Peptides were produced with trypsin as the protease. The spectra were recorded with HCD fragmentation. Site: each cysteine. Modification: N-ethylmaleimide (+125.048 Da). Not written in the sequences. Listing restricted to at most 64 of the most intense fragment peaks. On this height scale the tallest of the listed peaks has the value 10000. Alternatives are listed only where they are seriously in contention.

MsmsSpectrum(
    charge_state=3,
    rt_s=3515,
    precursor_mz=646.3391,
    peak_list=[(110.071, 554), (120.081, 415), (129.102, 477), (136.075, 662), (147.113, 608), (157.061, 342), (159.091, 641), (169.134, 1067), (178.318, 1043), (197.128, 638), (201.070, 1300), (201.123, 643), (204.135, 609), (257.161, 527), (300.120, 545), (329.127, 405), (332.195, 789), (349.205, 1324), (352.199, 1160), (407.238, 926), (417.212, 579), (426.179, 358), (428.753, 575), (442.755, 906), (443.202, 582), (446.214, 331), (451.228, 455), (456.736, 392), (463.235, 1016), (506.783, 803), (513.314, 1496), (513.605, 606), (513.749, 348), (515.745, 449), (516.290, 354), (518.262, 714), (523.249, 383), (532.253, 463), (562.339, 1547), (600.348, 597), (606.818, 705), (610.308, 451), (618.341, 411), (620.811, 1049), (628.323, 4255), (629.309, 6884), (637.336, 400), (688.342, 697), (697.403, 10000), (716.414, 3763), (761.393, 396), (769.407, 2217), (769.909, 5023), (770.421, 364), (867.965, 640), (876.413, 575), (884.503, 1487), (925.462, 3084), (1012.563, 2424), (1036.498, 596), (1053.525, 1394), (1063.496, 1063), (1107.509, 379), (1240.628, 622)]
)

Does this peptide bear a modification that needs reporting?
No, nothing to report.

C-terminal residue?
Arginine, R.

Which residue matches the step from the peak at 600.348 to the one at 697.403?
The peaks are 97.055 apart, matching proline (P) with residue mass 97.053.

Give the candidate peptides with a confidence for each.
{"TLHPLPGPAQCPSPIQR": "99%"}

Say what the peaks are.
513.314 y4; 257.161 y4^2; 600.348 y5; 697.403 y6; 349.205 y6^2; 925.462 y7; 463.235 y7^2; 1053.525 y8; 688.342 y12^2; 352.199 b3; 562.339 b5; 716.414 b7; 407.238 b8^2; 884.503 b9; 442.755 b9^2; 1012.563 b10; 506.783 b10^2; 1240.628 b11; 620.811 b11^2; 761.393 b14^2; 1036.498 y8-17; 518.262 y8-18^2; 197.128 b2-18; 110.071 Imm-H

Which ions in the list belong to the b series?
b3, b5, b7, b8, b9, b10, b11 and b14.

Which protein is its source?
Carotenoid ester lipase (Rt10032_c01g0475, A0A511K7X8, Rhodotorula toruloides), residues 405 to 421; number of other genes with the same peptide: 3.

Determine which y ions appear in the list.
y4, y5, y6, y7, y8 and y12.

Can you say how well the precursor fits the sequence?
Expected m/z 646.3402; deviation -1.8 ppm.